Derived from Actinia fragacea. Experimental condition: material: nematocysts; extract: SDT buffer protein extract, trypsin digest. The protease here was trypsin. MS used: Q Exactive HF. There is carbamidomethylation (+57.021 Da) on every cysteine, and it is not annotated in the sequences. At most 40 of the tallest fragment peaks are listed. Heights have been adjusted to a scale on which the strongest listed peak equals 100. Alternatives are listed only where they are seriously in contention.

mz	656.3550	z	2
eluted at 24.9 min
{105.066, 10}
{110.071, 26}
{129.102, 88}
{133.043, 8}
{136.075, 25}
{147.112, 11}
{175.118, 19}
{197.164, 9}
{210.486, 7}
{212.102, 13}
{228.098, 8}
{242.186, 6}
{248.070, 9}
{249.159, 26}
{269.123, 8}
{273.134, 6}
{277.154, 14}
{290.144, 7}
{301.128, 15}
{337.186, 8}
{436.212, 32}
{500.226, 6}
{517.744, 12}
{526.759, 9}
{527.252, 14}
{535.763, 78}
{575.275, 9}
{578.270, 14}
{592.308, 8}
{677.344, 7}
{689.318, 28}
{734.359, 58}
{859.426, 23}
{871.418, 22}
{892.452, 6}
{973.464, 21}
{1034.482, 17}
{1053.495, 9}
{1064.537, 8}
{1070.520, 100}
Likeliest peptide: KIPNGINGVEDR
How sure: 99%
Calculated mass: 1310.6943 Da; Mass error: +0.9 ppm; Matched intensity: 44%; Bond coverage: 8 of 11; From protein: dihydropyrimidinase (LOC116307765, A0A6P8JAU8); Measured neutral mass: 1310.695 Da; Order not fixed by the main ion series: G5-I6, G8-E10
What each peak is: {"175.118": "y1", "212.102": "int PN", "242.186": "b2", "269.123": "int PNG", "290.144": "y2", "526.759": "y10-H2O 2+", "527.252": "y10-NH3 2+", "535.763": "y10 2+", "575.275": "y5", "592.308": "y11 2+", "689.318": "y6", "859.426": "y8", "973.464": "y9", "1053.495": "y10-NH3", "1070.520": "y10"}